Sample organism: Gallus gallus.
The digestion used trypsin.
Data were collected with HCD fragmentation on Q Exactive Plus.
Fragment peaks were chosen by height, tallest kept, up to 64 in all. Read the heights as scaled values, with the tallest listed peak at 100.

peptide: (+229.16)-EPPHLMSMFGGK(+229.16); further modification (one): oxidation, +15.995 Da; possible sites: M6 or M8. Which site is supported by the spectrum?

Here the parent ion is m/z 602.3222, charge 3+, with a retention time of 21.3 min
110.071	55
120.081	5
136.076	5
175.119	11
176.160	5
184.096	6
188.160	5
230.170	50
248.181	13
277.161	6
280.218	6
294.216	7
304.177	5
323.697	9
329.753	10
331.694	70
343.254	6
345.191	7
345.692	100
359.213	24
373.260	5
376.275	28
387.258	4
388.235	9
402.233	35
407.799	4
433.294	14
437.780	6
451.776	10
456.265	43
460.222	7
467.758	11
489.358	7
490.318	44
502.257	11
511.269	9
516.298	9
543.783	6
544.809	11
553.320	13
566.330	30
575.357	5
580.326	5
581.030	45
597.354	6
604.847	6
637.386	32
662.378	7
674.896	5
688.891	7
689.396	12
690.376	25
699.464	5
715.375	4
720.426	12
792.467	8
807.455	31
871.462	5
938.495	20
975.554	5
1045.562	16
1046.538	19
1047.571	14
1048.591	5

For b_6^2 at 467.758, b_7^2 at 511.269 and y_6 at 871.462, M8 gives a match and placement on M6 gives none. Site assignment: M8 ((+229.16)-EPPHLMSM(+15.99)FGGK(+229.16)).

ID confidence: high, 98%
Annotated peaks:
376.275 → y_1
433.294 → y_2
490.318 → y_3
637.386 → y_4
871.462 → y_6
359.213 → b_1
456.265 → b_2
553.320 → b_3
690.376 → b_4
345.692 → b_4^2
402.233 → b_5^2
467.758 → b_6^2
511.269 → b_7^2
720.426 → y_5-CH4SO
807.455 → y_6-CH4SO
938.495 → y_7-CH4SO
662.378 → a_4
110.071 → imm H
120.081 → imm F
230.170 → intact tag